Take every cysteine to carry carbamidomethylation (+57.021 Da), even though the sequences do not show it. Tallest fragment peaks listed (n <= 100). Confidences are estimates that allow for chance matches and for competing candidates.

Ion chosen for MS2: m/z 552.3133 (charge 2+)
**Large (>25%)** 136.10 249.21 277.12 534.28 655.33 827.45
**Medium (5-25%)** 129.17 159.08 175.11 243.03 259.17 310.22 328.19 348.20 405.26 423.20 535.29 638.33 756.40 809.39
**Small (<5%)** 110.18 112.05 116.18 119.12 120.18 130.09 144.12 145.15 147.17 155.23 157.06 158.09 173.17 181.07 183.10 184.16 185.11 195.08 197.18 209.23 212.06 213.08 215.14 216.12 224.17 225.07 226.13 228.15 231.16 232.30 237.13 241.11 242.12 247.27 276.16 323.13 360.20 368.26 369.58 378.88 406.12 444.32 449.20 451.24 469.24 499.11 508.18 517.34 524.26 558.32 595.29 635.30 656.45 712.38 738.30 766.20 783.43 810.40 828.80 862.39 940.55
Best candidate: YIATPNGVLR
Confidence: 0.99
PTMs: none
Calculated monoisotopic mass: 1102.6135 Da
Intensity explained: 59%
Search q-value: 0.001
Precursor neutral mass: 1102.612 Da
Residues the ladder does not order: G7-L9
Peak annotations: 158.09 (y1-NH3), 175.11 (y1), 249.21 (a2), 259.17 (b2-H2O), 277.12 (b2), 328.19 (y6^2+), 348.20 (b3), 444.32 (y4), 449.20 (b4), 558.32 (y5), 638.33 (y6-NH3), 655.33 (y6), 656.45 (y6 isotope), 756.40 (y7), 809.39 (y8-H2O), 827.45 (y8), 940.55 (y9)

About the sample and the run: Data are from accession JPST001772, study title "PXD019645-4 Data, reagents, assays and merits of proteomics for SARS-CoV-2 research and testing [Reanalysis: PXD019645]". Enzymatic digestion was performed using trypsin. Data were collected on Orbitrap Fusion Lumos. Fragments were measured at unit resolution, so match them within 0.5 m/z.